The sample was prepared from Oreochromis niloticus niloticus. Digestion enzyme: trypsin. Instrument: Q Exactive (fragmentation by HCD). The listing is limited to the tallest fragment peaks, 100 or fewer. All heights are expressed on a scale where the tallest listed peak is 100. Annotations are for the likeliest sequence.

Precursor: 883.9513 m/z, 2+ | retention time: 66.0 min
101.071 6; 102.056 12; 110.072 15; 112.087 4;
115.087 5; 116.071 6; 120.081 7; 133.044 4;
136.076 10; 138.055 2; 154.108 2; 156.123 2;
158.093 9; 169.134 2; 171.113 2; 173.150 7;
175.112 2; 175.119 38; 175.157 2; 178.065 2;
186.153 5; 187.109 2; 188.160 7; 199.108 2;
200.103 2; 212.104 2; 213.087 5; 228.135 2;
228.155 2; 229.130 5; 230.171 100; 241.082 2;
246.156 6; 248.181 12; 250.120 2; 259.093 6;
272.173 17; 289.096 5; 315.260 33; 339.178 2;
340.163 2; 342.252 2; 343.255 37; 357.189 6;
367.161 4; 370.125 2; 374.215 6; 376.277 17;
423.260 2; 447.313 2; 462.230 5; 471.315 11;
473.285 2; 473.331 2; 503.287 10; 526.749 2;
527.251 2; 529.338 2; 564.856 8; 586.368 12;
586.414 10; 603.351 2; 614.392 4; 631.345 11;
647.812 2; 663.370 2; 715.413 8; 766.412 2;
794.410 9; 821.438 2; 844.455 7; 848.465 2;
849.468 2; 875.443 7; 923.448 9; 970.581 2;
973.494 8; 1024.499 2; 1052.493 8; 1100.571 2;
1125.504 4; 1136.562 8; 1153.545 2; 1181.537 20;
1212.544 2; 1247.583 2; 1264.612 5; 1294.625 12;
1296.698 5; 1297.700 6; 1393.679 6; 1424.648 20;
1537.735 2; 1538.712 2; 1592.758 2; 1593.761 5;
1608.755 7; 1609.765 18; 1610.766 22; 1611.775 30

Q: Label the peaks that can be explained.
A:
mz,ion
175.119,y_1
246.156,y_2
374.215,y_3
473.285,y_4
586.368,y_5
715.413,y_6
844.455,y_7
973.494,y_8
1136.562,y_9
1264.612,y_10
1424.648,y_11
343.255,b_1
503.287,b_2
631.345,b_3
794.410,b_4
923.448,b_5
1052.493,b_6
1181.537,b_7
1294.625,b_8
1393.679,b_9
158.093,y_1-NH3
229.130,y_2-NH3
357.189,y_3-NH3
1247.583,y_10-NH3
315.260,a_1
603.351,a_3
766.412,a_4
1024.499,a_6
1153.545,a_7
875.443,parent-NH3++
200.103,int. QA
228.135,int. VQ
241.082,int. EE-H2O
259.093,int. EE
289.096,int. C[Carbamidomethyl]Q
101.071,imm. Q
102.056,imm. E
112.087,imm. R-NH3
133.044,imm. C(cam)
136.076,imm. Y
230.171,intact tag

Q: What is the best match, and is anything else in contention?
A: [TMT6plex]-IC[Carbamidomethyl]QYEEELVQAR, probability 99%

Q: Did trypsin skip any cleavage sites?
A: Missed sites: 0.